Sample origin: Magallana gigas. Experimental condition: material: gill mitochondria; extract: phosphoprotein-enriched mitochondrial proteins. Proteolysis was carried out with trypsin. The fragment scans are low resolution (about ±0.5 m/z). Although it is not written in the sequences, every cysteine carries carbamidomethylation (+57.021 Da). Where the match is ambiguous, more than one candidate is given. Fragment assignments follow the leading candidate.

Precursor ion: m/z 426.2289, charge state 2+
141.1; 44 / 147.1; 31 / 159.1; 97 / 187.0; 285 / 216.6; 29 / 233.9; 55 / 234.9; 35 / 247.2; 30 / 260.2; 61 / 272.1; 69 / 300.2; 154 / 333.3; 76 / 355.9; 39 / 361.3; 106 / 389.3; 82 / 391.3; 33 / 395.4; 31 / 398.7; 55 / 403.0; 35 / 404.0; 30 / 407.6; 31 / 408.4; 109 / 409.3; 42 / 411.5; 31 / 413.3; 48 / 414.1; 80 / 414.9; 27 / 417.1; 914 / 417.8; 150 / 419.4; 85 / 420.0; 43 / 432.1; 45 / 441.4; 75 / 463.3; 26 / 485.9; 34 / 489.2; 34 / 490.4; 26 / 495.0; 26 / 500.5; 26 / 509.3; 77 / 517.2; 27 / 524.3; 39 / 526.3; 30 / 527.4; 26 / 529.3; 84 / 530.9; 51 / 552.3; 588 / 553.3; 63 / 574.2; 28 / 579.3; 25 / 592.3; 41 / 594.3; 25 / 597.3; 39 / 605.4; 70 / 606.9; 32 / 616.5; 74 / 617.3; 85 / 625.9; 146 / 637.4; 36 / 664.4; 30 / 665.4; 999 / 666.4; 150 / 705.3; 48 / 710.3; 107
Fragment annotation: y1 = 147.1, a2 = 159.1, b2 = 187.0, y2 = 260.2, a3 = 272.1, b3 = 300.2, y3 = 389.3, p-H2O++ = 417.1, b4 = 463.3, y4 = 552.3, y4 isotope = 553.3, b5-H2O = 574.2, b5 = 592.3, y5 = 665.4, y5 isotope = 666.4, b6 = 705.3
Call: GEIYELK
Estimated confidence: 0.98
PTMs: none
Precursor error: -0.5 ppm
Cleavages seen: 5 of 6
Order not shown by the fragments: G1-E2